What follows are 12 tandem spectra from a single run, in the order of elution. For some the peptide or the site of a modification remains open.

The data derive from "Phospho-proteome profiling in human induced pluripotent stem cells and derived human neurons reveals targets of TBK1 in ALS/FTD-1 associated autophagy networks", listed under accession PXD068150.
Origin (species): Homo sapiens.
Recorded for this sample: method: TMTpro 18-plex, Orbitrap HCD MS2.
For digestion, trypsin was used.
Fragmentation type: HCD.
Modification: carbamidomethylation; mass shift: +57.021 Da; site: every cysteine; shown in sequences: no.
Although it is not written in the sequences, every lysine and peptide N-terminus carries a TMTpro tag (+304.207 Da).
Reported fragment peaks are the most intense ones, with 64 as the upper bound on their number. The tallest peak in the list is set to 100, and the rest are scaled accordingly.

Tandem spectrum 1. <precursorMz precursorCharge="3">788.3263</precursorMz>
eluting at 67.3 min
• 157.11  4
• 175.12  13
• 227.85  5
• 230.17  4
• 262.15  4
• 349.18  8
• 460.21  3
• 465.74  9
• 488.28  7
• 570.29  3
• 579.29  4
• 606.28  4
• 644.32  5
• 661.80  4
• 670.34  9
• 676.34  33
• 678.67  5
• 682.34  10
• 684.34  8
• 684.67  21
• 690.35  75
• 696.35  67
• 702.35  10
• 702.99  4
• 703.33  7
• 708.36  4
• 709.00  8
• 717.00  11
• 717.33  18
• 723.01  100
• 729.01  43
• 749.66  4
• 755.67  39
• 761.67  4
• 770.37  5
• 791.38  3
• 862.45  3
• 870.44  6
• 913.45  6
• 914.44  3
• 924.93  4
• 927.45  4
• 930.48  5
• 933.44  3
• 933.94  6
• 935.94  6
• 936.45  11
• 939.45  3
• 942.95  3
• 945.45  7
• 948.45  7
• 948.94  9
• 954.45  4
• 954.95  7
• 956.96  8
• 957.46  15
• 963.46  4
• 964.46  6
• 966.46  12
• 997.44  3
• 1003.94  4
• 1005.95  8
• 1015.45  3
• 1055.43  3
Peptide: GGS[+79.9663]GYHS[+79.9663]RS[+79.9663]PARQESSR - 0.85
What each peak is: 157.11: y1-H2O; 175.12: y1; 262.15: y2; 349.18: y3; 460.21: y4-H2O; 465.74: y8 2+; 488.28: b3-H3PO4; 606.28: y5; 661.80: y11-H3PO4 2+; 708.36: b5-H3PO4; 755.67: precursor-H3PO4 3+; 913.45: y8-NH3; 930.48: y8

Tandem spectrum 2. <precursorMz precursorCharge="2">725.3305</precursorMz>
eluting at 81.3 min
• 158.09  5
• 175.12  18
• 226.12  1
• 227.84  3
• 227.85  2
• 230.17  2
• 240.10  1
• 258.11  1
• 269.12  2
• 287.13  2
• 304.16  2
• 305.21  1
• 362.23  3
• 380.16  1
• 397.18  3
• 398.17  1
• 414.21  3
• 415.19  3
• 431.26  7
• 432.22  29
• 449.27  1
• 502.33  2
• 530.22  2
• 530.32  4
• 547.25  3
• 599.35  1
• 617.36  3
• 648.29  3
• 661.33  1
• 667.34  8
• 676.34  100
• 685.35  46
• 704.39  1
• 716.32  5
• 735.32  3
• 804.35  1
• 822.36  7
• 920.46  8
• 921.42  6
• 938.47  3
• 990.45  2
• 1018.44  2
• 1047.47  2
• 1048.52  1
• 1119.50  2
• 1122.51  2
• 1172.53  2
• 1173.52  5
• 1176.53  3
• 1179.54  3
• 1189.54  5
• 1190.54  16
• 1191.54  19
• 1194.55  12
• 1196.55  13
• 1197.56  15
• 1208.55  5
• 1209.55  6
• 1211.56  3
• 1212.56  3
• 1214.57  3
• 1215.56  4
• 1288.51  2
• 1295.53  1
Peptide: GS[+79.9663]VSSTDQER - 0.99
What each peak is: 158.09: y1-NH3; 175.12: y1; 240.10: QE-H2O internal; 258.11: QE internal; 287.13: y2-NH3; 304.16: y2; 305.21: whole tag; 362.23: b1; 414.21: y3-H2O; 415.19: y3-NH3; 431.26: b2-H3PO4; 432.22: y3; 530.22: y4-NH3; 530.32: b3-H3PO4; 547.25: y4; 617.36: b4-H3PO4; 648.29: y5; 676.34: precursor-H3PO4 2+; 704.39: b5-H3PO4; 716.32: precursor-H2O 2+; 735.32: y6; 804.35: y7-H2O; 822.36: y7; 920.46: b7-H3PO4; 921.42: y8; 990.45: y9-H3PO4; 1018.44: b7; 1048.52: b8-H3PO4

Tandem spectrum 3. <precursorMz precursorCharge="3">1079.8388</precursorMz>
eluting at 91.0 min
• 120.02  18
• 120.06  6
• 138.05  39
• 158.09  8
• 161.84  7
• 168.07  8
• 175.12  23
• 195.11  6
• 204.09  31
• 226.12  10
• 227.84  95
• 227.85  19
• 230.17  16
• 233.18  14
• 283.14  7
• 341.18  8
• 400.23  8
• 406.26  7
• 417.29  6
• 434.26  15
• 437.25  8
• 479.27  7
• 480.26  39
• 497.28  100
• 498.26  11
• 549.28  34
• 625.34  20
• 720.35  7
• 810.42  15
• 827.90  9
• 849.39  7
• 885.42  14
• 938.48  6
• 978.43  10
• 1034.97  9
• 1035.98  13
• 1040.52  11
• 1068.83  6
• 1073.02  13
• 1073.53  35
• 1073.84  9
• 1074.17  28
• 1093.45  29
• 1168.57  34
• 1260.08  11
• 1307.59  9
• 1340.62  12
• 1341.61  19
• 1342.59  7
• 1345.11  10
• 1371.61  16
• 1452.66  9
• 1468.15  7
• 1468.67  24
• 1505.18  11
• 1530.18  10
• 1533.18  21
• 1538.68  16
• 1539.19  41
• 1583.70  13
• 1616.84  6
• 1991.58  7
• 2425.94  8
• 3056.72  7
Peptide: EDGNEEDKEN[+0.9840]QGDETQGQQPPQR - 0.99
What each peak is: 158.09: y1-NH3; 175.12: y1; 195.11: PP internal; 226.12: QP internal; 400.23: y3; 406.26: a1; 434.26: b1; 479.27: y4-H2O; 480.26: y4-NH3; 497.28: y4; 549.28: b2; 625.34: y5; 720.35: b4; 810.42: y7; 827.90: b9 2+; 849.39: b5; 885.42: b10 2+; 938.48: y8; 978.43: b6; 1073.02: y16 2+; 1073.84: precursor-H2O 3+; 1074.17: precursor-NH3 3+; 1093.45: b7; 1168.57: y10; 1307.59: y20-H2O 2+; 1340.62: y12; 1341.61: y12 isotope; 1345.11: y21 2+; 1468.15: b21 2+; 1468.67: y13; 1583.70: y14

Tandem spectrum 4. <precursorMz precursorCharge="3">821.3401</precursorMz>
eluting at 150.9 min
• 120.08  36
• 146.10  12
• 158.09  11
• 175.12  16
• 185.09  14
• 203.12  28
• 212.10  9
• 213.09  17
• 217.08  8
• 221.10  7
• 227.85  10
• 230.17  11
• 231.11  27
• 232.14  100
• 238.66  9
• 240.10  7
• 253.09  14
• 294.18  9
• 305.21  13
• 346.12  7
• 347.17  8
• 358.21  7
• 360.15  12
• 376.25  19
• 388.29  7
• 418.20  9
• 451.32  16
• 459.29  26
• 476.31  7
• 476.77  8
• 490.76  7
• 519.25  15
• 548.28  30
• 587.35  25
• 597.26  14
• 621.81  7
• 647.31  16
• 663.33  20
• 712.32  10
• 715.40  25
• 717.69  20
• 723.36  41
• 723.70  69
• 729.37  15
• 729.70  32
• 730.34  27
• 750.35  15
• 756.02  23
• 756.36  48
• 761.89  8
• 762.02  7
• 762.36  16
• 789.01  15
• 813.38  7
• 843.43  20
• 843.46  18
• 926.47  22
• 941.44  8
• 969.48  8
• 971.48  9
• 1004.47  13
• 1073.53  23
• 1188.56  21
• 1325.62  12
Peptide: AT[+79.9663]QQQHDFT[+79.9663]LT[+79.9663]QTADGR - 0.98
What each peak is: 120.08: Imm-F; 158.09: y1-NH3; 175.12: y1; 232.14: y2; 305.21: whole tag; 347.17: y3; 376.25: b1; 418.20: y4; 459.29: b2-H3PO4; 490.76: b6-H3PO4 2+; 519.25: y5; 548.28: b7-H3PO4 2+; 587.35: b3-H3PO4; 597.26: b7 2+; 621.81: b8-H3PO4 2+; 647.31: y6; 712.32: b9-H3PO4 2+; 715.40: b4-H3PO4; 730.34: y7-H3PO4; 813.38: b4; 843.43: y8-H3PO4; 843.46: b5-H3PO4; 941.44: b5

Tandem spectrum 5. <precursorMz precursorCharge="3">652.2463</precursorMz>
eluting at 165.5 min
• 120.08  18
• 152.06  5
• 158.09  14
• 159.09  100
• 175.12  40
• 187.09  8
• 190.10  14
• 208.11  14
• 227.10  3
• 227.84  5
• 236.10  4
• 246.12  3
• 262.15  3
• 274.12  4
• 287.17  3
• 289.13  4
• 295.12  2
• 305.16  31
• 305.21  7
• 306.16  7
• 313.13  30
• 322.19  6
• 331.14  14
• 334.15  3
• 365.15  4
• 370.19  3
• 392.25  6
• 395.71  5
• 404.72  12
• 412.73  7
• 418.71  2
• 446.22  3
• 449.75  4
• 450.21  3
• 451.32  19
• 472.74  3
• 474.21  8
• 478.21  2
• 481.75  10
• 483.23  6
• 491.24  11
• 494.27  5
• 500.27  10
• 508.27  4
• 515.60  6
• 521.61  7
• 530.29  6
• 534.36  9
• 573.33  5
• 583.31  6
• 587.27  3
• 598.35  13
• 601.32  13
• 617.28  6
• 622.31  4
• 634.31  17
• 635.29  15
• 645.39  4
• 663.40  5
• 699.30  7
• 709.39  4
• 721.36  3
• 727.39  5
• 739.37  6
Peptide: SS[+79.9663]S[+79.9663]AS[+79.9663]S[+79.9663]PEM[+15.9949]K - 0.80
What each peak is: 305.21: whole tag; 392.25: b1; 412.73: y4 2+; 451.32: y1; 534.36: y2-CH4SO; 598.35: y2; 663.40: y3-CH4SO; 699.30: b4-H3PO4; 709.39: y3-H2O; 727.39: y3

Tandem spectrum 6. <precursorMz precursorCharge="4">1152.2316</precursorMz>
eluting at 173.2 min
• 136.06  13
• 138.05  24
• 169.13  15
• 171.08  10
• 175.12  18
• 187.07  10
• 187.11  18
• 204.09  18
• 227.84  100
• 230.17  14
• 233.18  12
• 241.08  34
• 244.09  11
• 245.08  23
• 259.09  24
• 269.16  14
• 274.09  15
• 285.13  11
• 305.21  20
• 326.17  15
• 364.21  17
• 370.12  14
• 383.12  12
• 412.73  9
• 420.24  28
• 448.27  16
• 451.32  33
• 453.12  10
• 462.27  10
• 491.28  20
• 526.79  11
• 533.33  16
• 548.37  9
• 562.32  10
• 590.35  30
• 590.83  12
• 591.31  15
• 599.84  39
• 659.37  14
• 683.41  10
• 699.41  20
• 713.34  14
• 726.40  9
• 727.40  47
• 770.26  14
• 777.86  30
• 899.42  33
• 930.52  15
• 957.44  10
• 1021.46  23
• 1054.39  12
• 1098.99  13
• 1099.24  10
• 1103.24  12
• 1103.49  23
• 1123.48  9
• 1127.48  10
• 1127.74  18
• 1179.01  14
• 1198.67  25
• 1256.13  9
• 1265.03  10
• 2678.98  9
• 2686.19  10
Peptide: DLGHPVEEEDELES[+79.9663]GDQEDEDDES[+79.9663]EDPGKDLDHI isolated at M+1 - 0.90
What each peak is: 269.16: y2; 305.21: whole tag; 326.17: PVE internal; 364.21: b4 2+; 412.73: b5 2+; 420.24: b1; 462.27: b6 2+; 526.79: b7 2+; 533.33: b2; 590.35: b3; 590.83: y8-H2O 2+; 591.31: b8 2+; 599.84: y8 2+; 699.41: a4; 713.34: b10 2+; 727.40: b4; 777.86: b11 2+; 930.52: PGKDLD internal; 1123.48: b17-H2O 2+; 1127.48: precursor-H3PO4 4+; 1127.74: precursor-H3PO4 4+ isotope; 1198.67: y8

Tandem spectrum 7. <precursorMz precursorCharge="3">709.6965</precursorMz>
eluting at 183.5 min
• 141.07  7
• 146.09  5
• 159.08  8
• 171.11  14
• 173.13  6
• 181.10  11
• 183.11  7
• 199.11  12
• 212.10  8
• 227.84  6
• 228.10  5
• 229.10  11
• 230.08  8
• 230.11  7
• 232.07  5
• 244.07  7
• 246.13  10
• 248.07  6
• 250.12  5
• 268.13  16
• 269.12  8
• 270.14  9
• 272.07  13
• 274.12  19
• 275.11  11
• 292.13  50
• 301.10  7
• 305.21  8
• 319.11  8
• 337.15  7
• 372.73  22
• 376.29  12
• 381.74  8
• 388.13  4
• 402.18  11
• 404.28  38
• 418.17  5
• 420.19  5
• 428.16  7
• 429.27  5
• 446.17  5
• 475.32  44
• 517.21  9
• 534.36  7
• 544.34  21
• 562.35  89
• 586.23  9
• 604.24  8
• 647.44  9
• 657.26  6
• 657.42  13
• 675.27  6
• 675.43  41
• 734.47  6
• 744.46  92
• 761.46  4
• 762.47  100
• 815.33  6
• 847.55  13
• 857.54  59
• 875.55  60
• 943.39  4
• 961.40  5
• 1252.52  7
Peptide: VASISLPTSCASAGTQCL - 0.90
What each peak is: 141.07: AS-H2O internal; 159.08: AS internal; 171.11: PT-CO internal; 181.10: PT-H2O internal; 199.11: PT internal; 212.10: TQ-H2O internal; 230.11: TQ internal; 232.07: CA internal; 248.07: SC internal; 274.12: y2-H2O; 292.13: y2; 301.10: SCA-H2O internal; 305.21: whole tag; 319.11: SCA internal; 376.29: a1; 402.18: y3-H2O; 404.28: b1; 420.19: y3; 446.17: PTSC internal; 475.32: b2; 517.21: PTSCA internal; 534.36: a3; 544.34: b3-H2O; 562.35: b3; 604.24: PTSCAS internal; 647.44: a4; 657.42: b4-H2O; 675.43: b4; 734.47: a5; 744.46: b5-H2O; 762.47: b5; 847.55: a6; 857.54: b6-H2O; 875.55: b6; 1252.52: y12

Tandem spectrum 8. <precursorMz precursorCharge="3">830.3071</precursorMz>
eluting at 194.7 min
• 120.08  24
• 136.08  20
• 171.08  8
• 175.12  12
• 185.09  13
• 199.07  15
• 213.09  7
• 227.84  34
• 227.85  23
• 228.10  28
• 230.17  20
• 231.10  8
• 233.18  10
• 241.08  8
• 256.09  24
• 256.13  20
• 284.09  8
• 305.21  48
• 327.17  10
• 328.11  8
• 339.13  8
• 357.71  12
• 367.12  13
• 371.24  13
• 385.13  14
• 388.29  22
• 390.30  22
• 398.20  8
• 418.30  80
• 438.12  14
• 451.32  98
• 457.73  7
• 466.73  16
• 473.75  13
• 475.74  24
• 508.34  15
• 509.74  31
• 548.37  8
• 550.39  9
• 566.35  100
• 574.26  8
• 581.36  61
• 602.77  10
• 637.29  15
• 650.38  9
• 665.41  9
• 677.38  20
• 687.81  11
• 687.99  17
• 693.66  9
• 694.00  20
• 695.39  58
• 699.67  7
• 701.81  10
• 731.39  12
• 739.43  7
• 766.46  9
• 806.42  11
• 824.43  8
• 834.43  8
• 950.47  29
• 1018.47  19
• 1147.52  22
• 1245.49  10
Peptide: IYS[+79.9663]S[+79.9663]DS[+79.9663]DEGS[+79.9663]EEDK - 0.95
What each peak is: 136.08: Imm-Y; 305.21: whole tag; 390.30: a1; 418.30: b1; 451.32: y1; 475.74: y6-H3PO4 2+; 566.35: y2; 581.36: b2; 650.38: b3-H3PO4; 677.38: y3-H2O; 695.39: y3; 806.42: y4-H2O; 824.43: y4; 950.47: y6-H3PO4

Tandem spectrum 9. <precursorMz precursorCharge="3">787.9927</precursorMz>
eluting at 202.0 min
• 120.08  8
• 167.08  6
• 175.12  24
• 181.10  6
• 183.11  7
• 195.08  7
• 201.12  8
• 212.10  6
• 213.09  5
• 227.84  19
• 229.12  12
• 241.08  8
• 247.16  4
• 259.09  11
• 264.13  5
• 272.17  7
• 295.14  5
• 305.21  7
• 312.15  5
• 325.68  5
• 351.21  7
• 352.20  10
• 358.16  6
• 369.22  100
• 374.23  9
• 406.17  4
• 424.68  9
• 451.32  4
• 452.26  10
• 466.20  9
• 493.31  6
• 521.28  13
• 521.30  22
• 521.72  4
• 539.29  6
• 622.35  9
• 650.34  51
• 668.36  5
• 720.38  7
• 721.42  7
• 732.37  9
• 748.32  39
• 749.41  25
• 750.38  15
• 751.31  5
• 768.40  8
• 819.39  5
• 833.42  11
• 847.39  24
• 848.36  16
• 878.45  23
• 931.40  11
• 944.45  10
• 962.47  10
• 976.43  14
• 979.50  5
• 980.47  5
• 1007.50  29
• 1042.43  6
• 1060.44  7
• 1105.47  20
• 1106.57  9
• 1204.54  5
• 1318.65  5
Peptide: S[+79.9663]FEVEEVET[+79.9663]PNST[+79.9663]PPR - 0.95
What each peak is: 120.08: Imm-F; 175.12: y1; 201.12: EV-CO internal; 212.10: PN internal; 229.12: EV internal; 241.08: EE-H2O internal; 259.09: EE internal; 272.17: y2; 305.21: whole tag; 351.21: y3-H2O; 352.20: y3-NH3; 358.16: EVE internal; 369.22: y3; 424.68: y7 2+; 452.26: y4-H3PO4; 466.20: y8-H3PO4 2+; 521.30: b2-H3PO4; 539.29: y5-H3PO4; 650.34: b3-H3PO4; 748.32: b3; 749.41: b4-H3PO4; 750.38: y7-H3PO4; 751.31: y6; 819.39: a4; 847.39: b4; 848.36: y7; 878.45: b5-H3PO4; 931.40: y8-H3PO4; 976.43: b5; 1007.50: b6-H3PO4; 1060.44: y9-H3PO4; 1105.47: b6; 1106.57: b7-H3PO4; 1204.54: b7

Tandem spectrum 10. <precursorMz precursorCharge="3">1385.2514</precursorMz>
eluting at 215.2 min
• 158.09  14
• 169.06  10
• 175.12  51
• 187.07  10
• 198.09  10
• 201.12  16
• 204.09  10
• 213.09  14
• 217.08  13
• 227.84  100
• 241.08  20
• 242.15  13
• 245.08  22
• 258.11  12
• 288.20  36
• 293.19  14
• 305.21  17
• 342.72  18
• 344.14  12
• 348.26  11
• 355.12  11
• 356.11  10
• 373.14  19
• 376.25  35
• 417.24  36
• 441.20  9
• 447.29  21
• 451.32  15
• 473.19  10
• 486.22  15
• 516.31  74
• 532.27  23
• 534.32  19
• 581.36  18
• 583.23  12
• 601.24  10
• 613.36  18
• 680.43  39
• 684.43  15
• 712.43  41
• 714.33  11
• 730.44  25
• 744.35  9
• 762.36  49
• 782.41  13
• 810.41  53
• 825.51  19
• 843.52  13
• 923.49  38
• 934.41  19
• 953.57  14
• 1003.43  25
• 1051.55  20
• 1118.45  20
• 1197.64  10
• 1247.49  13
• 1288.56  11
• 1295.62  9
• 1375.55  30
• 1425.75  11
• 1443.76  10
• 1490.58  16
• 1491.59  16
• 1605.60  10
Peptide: AAS[+79.9663]PVLQEDIDIEGVQSEGQDN[+0.9840]GAEDS[+79.9663]GDTEDELR - 0.90
What each peak is: 158.09: y1-NH3; 169.06: EG-H2O internal; 175.12: y1; 187.07: EG internal; 217.08: SE internal; 242.15: LQ internal; 245.08: ED internal; 258.11: QE internal; 288.20: y2; 305.21: whole tag; 344.14: DID internal; 348.26: a1; 355.12: QED-H2O internal; 373.14: QED internal; 376.25: b1; 417.24: y3; 447.29: b2; 473.19: EDID internal; 486.22: LQED internal; 516.31: b3-H3PO4; 532.27: y4; 613.36: b4-H3PO4; 712.43: b5-H3PO4; 744.35: y6-H2O; 762.36: y6; 782.41: a5; 810.41: b5; 825.51: b6-H3PO4; 923.49: b6; 934.41: y8; 953.57: b7-H3PO4; 1003.43: y9-H3PO4; 1051.55: b7; 1118.45: y10-H3PO4; 1197.64: b9-H3PO4; 1247.49: y11-H3PO4; 1295.62: b9; 1375.55: y13-H3PO4; 1425.75: b11-H3PO4; 1490.58: y14-H3PO4; 1491.59: y14-H3PO4 isotope; 1605.60: y15-H3PO4

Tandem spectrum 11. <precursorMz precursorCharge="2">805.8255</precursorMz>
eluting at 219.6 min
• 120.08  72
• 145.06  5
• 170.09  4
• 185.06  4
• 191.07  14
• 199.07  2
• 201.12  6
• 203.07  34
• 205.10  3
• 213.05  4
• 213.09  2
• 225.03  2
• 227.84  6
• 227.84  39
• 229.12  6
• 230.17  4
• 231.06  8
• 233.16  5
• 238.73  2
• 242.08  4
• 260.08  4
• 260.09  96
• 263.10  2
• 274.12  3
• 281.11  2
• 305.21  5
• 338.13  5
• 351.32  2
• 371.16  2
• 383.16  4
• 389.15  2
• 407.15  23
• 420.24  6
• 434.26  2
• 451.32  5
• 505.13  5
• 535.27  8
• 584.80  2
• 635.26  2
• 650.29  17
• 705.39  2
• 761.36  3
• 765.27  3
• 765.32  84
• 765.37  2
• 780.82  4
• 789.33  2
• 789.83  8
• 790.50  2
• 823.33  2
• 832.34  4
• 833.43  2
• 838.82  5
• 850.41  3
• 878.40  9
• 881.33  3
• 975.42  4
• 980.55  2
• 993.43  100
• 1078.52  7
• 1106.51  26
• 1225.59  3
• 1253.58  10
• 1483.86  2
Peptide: DDDDIDLFGS[+79.9663]D - 0.99
What each peak is: 120.08: Imm-F; 201.12: DI-CO internal; 203.07: y2-H3PO4; 205.10: FG internal; 225.03: GS[+79.9663] internal; 229.12: DI internal; 231.06: DD internal; 260.09: y3-H3PO4; 305.21: whole tag; 407.15: y4-H3PO4; 420.24: b1; 505.13: y4; 535.27: b2; 635.26: y6-H3PO4; 650.29: b3; 765.32: b4; 850.41: a5; 878.40: b5; 975.42: b6-H2O; 993.43: b6; 1078.52: a7; 1106.51: b7; 1225.59: a8; 1253.58: b8

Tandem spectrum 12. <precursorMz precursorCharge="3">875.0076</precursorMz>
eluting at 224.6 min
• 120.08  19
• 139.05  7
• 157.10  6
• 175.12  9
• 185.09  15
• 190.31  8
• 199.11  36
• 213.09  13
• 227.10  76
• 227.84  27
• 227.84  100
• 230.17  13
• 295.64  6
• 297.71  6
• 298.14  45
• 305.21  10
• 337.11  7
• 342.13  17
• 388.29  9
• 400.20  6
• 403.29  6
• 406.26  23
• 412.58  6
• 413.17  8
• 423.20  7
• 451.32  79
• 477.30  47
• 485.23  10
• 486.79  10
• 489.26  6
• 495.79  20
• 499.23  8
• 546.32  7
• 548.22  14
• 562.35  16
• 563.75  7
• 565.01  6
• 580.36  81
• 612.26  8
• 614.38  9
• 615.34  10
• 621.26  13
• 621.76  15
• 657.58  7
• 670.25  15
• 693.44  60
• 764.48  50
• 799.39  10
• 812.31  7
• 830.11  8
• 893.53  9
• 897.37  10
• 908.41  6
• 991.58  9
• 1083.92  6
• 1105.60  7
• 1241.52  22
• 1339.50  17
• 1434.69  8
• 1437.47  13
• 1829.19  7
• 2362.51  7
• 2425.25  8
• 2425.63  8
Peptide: TAS[+79.9663]S[+79.9663]S[+79.9663]DS[+79.9663]EEDPEALEK - 0.95
What each peak is: 298.14: PEA internal; 305.21: whole tag; 342.13: EDP internal; 406.26: b1; 413.17: DPEA internal; 451.32: y1; 477.30: b2; 486.79: y6-H2O 2+; 495.79: y6 2+; 546.32: b3-H3PO4; 562.35: y2-H2O; 580.36: y2; 693.44: y3; 764.48: y4; 893.53: y5; 1105.60: y7